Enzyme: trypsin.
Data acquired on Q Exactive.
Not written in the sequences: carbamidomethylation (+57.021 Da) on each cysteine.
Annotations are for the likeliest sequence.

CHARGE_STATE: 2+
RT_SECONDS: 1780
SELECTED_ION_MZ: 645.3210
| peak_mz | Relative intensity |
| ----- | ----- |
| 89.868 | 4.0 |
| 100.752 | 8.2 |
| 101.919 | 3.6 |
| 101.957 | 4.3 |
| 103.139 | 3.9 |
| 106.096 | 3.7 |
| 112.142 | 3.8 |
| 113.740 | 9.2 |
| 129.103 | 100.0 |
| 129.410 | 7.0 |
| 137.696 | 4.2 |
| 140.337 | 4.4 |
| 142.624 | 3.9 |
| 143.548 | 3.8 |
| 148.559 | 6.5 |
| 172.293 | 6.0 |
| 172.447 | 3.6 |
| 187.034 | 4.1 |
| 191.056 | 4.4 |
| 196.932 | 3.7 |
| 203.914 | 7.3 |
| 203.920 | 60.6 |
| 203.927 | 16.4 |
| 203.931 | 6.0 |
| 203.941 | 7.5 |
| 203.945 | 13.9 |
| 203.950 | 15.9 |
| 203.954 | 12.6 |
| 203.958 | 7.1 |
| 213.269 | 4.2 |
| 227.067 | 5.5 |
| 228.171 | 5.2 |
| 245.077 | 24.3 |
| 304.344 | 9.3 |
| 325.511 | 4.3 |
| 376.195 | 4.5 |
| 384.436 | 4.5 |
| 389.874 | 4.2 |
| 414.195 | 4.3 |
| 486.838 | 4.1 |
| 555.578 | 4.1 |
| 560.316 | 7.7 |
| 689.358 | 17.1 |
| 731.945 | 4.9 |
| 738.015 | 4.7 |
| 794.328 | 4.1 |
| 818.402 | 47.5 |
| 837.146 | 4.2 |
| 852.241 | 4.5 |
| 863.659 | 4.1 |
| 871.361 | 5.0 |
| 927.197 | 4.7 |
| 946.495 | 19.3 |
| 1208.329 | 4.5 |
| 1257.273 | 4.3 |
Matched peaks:
mz,ion
376.195,y3 +NSR
560.316,y5 +AI
689.358,y6 +E
818.402,y7 +E
946.495,y8 +K
245.077,b2 +ED
227.067,b2-H2O
ID: EDVKEEAINSR (prob. 99%)
PTMs: none
Elemental formula: C52H88N16O22
Monoisotopic mass: 1288.6259 Da
Explained intensity: 23%
Cleavages seen: 6 of 10
Measured neutral mass: 1288.627 Da